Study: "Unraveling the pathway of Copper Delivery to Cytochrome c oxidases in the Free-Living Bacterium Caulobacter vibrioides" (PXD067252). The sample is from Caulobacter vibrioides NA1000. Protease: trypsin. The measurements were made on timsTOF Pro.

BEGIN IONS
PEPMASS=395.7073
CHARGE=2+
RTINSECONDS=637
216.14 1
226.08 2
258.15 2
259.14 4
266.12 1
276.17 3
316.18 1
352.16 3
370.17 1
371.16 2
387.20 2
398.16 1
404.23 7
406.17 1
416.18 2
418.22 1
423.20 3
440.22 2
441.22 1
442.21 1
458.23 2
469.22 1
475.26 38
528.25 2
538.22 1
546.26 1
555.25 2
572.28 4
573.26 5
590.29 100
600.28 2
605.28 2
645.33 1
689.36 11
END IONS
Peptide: TVDAQTR [0.99]
Mods: none
Molecular formula: C31H55N11O13
Calculated mass: 789.3981 Da
Mass error: +2.5 ppm
Matched intensity: 83%
Bond coverage: 5 of 6
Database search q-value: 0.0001
Order not shown by the fragments: T6-R7
Assigned peaks: 259.14 (y2-17) | 276.17 (y2) | 387.20 (p-17^2) | 404.23 (y3) | 416.18 (internal DAQT) | 458.23 (y4-17) | 475.26 (y4) | 572.28 (y5-18) | 573.26 (y5-17) | 590.29 (y5) | 689.36 (y6)